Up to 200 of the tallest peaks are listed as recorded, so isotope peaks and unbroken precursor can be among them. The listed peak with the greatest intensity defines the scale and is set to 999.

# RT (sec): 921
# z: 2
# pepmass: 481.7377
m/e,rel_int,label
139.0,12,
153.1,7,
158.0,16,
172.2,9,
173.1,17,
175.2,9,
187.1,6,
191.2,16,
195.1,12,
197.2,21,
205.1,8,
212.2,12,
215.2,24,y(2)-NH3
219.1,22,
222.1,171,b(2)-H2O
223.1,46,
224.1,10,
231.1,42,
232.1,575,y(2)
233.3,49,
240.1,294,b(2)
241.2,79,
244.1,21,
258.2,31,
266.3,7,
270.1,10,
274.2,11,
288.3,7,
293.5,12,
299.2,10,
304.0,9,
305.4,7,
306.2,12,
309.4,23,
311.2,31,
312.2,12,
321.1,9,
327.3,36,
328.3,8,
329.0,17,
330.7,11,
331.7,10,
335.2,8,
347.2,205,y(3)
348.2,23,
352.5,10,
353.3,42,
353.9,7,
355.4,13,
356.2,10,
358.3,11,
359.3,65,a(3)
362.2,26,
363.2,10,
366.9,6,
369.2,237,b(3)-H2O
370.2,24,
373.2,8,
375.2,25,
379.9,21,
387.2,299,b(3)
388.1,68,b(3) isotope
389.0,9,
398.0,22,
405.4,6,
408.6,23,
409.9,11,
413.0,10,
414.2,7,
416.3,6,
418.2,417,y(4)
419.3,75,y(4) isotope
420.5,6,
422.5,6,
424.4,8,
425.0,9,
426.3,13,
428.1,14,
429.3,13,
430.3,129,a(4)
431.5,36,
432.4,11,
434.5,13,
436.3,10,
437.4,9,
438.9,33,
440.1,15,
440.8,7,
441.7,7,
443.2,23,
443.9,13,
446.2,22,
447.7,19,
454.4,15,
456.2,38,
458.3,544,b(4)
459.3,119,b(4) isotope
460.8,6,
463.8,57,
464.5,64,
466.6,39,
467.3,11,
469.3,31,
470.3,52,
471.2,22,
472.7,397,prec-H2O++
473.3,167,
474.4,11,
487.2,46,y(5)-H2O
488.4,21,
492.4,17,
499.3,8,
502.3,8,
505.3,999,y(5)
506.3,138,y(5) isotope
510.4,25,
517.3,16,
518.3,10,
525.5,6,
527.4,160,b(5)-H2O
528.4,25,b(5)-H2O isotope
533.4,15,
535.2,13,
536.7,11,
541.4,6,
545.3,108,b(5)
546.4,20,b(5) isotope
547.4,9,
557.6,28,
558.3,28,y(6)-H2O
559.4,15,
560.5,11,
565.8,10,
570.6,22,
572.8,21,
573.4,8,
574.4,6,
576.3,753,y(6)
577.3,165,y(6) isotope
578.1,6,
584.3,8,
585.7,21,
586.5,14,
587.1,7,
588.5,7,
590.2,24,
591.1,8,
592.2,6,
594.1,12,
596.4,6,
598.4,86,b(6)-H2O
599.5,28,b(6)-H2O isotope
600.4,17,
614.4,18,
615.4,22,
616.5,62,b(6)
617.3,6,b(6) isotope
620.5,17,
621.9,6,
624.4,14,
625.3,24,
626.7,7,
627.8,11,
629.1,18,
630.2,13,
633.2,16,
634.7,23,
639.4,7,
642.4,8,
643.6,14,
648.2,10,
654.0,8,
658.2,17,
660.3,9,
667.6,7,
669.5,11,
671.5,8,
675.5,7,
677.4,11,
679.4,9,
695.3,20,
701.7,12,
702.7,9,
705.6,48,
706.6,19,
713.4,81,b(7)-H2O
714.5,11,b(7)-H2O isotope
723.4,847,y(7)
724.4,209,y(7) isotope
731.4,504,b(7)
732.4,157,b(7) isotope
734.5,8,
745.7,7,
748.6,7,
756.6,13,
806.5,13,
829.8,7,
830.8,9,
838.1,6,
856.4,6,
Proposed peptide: [Gln->pyro-Glu]-QKFASADGR
P(correct): 0.99
Monoisotopic mass: 961.4617 Da
Matched intensity: 75%
Bond coverage: 6 of 8
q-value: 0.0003
Species: Bacillus subtilis

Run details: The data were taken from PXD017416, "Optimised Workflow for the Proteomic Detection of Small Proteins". This sample is of Bacillus subtilis subsp. subtilis str. 168 origin. Experimental condition: strain: 168 trp+; material: cells (intracellular proteins); extract: Arg-C digest; method: LTQ Orbitrap Elite, CID. The spectra were recorded with CID fragmentation. Low-resolution MS/MS; allow 0.5 m/z on fragment masses.